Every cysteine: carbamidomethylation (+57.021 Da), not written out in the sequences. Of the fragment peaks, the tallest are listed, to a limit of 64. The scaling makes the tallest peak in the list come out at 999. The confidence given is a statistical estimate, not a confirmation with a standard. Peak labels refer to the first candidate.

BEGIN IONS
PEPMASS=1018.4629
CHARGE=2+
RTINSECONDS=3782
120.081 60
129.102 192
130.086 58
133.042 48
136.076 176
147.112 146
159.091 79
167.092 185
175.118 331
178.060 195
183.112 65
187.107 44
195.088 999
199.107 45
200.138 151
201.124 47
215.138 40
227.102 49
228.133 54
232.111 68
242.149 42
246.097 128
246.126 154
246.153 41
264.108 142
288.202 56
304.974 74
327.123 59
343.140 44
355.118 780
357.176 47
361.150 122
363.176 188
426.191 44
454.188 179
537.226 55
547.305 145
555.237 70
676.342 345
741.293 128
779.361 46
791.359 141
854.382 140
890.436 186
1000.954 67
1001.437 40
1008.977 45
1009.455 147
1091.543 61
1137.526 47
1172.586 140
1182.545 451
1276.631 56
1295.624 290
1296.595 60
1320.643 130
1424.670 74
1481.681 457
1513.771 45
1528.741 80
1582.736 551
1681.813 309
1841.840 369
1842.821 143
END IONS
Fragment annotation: 133.04 (immonium C(cam)), 136.08 (immonium Y), 167.09 (a2), 175.12 (y1), 183.11 (internal-VT-H2O), 195.09 (b2), 201.12 (internal-VT), 288.20 (y2), 327.12 (a3), 355.12 (b3), 426.19 (a4), 454.19 (b4), 537.23 (b5-H2O), 547.31 (y4), 555.24 (b5), 676.34 (y5), 741.29 (b7), 791.36 (y6), 854.38 (b8), 890.44 (y7), 1009.46 (parent-H2O^2), 1182.55 (y9), 1295.62 (y10), 1424.67 (y11), 1481.68 (y12), 1582.74 (y13), 1681.81 (y14), 1841.84 (y15)
First choice: GHCVTGEIYEVDEQMLR - very high, 99%
Explained intensity: 69%
Bond coverage: 13 of 16
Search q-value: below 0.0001
From protein: Gamma-glutamylaminecyclotransferase (Ggact, Q923B0)
Location: 60-76
Precursor neutral mass: 2034.911 Da
Stretches of unproven order: G1-H2, Y9-E10, Q14-M15

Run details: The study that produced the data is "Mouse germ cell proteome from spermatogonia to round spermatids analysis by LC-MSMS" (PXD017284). Organism: Mus musculus. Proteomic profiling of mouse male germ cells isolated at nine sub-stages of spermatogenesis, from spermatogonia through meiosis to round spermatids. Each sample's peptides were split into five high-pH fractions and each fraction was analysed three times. Sample details: material: male germ cells; time: round spermatids; fraction: fraction 1. Digested with trypsin. The instrument in this experiment was Q Exactive HF; ions were fragmented by HCD.